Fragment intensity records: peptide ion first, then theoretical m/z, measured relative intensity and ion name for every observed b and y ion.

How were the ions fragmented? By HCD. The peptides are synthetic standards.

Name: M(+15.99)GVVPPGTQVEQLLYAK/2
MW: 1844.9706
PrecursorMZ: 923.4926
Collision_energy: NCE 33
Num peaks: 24
147.1128 7 y1
205.0641 26 b2
218.1499 9 y2
304.1326 100 b3
381.2133 9 y3
403.2010 9 b4
494.2973 2 y4
500.2537 1 b5
607.3813 2 y5
654.3279 1 b7
673.8694 6 y12^2+
722.3958 53 y13^2+
735.4399 3 y6
755.3756 1 b8
864.4825 4 y7
883.4342 1 b9
963.5510 4 y8
982.5026 1 b10
1192.6572 1 y10
1239.6038 1 b12
1249.6787 6 y11
1346.7314 12 y12
1443.7842 54 y13
1542.8527 4 y14

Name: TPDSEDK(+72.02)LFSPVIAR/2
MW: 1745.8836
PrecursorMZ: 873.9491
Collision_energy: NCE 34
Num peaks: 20
175.1190 51 y1
199.1077 15 b2
246.1561 19 y2
314.1347 15 b3
359.2401 11 y3
401.1667 13 b4
530.2093 7 b5
555.3613 43 y5
642.3933 64 y6
645.2362 14 b6
789.4617 100 y7
823.4252 8 y14^2+
845.3523 7 b7
902.5458 73 y8
958.4364 8 b8
1102.6619 52 y9
1217.6888 49 y10
1346.7314 21 y11
1433.7634 24 y12
1548.7904 26 y13

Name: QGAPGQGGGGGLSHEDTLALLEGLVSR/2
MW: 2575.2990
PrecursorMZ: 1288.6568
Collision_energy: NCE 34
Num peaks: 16
175.1190 78 y1
186.0873 20 b2
257.1244 23 b3
262.1510 41 y2
361.2194 25 y3
474.3035 10 y4
531.3250 100 y5
660.3675 61 y6
773.4516 38 y7
886.5356 44 y8
957.5728 41 y9
1070.6569 18 y10
1171.7045 44 y11
1286.7314 20 y12
1415.7740 27 y13
1552.8330 18 y14

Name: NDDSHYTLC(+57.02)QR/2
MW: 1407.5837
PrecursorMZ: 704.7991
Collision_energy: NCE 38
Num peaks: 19
175.1190 17 y1
230.0771 18 b2
303.1775 8 y2
345.1041 8 b3
432.1361 4 b4
463.2082 17 y3
489.2347 18 y7^2+
532.7507 5 y8^2+
569.1950 12 b5
576.2922 21 y4
590.2642 3 y9^2+
647.7776 2 y10^2+
677.3399 76 y5
732.2584 5 b6
833.3060 2 b7
840.4033 100 y6
977.4622 21 y7
1064.4941 11 y8
1179.5211 5 y9

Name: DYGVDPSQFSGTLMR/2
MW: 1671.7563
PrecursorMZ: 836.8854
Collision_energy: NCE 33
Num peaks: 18
175.1190 14 y1
279.0975 30 b2
306.1594 3 y2
336.1190 40 b3
419.2435 2 y3
435.1874 4 b4
520.2912 2 y4
550.2144 2 b5
562.2819 6 y10^2+
577.3126 6 y5
664.3447 14 y6
811.4131 20 y7
939.4717 9 y8
1026.5037 11 y9
1123.5564 100 y10
1238.5834 32 y11
1337.6519 2 y12
1394.6732 5 y13

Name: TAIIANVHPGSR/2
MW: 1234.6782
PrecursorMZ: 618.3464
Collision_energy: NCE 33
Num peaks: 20
173.0921 39 b2
175.1190 9 y1
286.1761 53 b3
319.1725 4 y3
383.7014 3 y7^2+
399.2602 7 b4
416.2252 71 y4
419.2199 15 y8^2+
470.2973 4 b5
475.7620 19 y9^2+
532.3040 13 y10^2+
553.2841 46 y5
567.8226 4 y11^2+
584.3402 3 b6
652.3525 19 y6
683.4086 5 b7
766.3954 46 y7
837.4326 100 y8
950.5167 66 y9
1063.6007 13 y10

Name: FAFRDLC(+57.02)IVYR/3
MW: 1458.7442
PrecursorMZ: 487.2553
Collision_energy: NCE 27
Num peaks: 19
175.1190 5 y1
219.1128 10 b2
319.1583 2 b5^2+
338.1823 13 y2
355.6863 2 y5^2+
375.7003 1 b6^2+
437.2507 33 y3
455.7156 4 b7^2+
547.7924 6 y8^2+
550.3348 24 y4
621.3266 100 y9^2+
637.3093 4 b5
656.8452 82 y10^2+
710.3654 9 y5
750.3933 10 b6
823.4495 1 y6
910.4240 11 b7
938.4764 2 y7
1023.5081 2 b8

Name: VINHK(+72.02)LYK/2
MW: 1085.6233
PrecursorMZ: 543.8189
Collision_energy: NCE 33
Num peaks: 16
147.1128 32 y1
213.1598 23 b2
310.1761 31 y2
327.2027 4 b3
380.7213 14 y5^2+
423.2602 6 y3
437.7427 37 y6^2+
464.2616 6 b4
494.2847 36 y7^2+
623.3763 24 y4
664.3777 26 b5
760.4352 31 y5
777.4617 26 b6
874.4781 100 y6
940.5251 11 b7
987.5622 17 y7

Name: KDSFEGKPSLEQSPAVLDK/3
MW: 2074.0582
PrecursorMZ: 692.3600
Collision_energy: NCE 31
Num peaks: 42
147.1128 48 y1
244.1292 48 b2
262.1397 79 y2
321.6947 12 y6^2+
331.1612 9 b3
375.2238 64 y3
445.2243 6 b8^2+
474.2922 18 y4
478.2296 9 b4
488.7404 3 b9^2+
545.2824 6 b10^2+
545.3293 6 y5
607.2722 30 b5
609.8037 21 b11^2+
642.3821 100 y6
664.2937 18 b6
673.8329 15 b12^2+
706.3932 6 y13^2+
717.3490 27 b13^2+
729.4141 64 y7
734.9039 18 y14^2+
765.8754 6 b14^2+
792.3887 67 b7
799.4252 15 y15^2+
801.3939 52 b15^2+
850.9282 21 b16^2+
857.4727 36 y8
872.9594 12 y16^2+
889.4414 6 b8
907.4702 12 b17^2+
916.4755 39 y17^2+
964.9836 12 b18^2+
973.9889 67 y18^2+
976.4734 6 b9
986.5153 42 y9
1089.5575 6 b10
1099.5994 21 y10
1186.6313 12 y11
1218.6001 9 b11
1283.6842 79 y12
1433.6907 9 b13
1468.8005 6 y14